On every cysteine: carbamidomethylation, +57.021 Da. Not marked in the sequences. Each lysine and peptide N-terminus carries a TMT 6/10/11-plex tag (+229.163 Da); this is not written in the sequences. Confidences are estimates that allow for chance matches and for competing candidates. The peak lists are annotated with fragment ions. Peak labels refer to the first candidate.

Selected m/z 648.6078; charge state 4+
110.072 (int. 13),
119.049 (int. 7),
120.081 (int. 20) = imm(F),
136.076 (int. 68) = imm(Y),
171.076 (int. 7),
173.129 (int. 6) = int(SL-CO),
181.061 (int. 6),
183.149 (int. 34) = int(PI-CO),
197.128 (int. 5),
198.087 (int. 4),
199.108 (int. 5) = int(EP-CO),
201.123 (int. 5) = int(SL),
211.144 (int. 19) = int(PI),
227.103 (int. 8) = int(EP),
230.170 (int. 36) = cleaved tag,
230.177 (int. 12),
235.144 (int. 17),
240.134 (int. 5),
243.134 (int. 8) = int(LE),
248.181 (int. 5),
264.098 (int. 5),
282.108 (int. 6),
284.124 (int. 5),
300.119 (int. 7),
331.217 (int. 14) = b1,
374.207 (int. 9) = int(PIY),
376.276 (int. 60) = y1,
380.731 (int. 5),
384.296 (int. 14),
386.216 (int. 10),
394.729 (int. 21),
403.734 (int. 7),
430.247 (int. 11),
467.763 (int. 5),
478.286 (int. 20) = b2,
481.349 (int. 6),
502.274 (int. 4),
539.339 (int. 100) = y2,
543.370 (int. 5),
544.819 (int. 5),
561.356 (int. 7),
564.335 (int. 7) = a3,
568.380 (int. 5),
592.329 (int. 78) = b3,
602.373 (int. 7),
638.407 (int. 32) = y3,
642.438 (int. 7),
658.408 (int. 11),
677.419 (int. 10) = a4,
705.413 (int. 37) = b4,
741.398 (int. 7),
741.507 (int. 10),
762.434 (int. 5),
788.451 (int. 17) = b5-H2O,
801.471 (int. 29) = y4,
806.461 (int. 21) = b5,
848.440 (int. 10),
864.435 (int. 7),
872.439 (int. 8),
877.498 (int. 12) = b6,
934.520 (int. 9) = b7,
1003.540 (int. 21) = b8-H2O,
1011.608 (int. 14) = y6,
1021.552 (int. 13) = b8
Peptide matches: {"TFNLTAGSLESTEPIYVYK": "99%"}
Modifications: only the fixed ones
Elemental formula: C114[13C]8H189N23[15N]2O36
Precursor error: +3.3 ppm
Bonds covered: 13 of 18
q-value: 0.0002
Source protein: Pyridoxal-dependent decarboxylase domain-containing protein 1 (PDXDC1, Q6P996)
Location: 662-680
Residues whose order the peaks leave open: L9-E13, P14-I15

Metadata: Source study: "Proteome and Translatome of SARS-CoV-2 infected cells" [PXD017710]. The sample derives from Homo sapiens. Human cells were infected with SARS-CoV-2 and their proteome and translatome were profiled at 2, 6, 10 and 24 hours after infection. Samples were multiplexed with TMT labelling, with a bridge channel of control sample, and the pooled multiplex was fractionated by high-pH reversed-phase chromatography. The protease here was trypsin. Acquired on Q Exactive HF with HCD.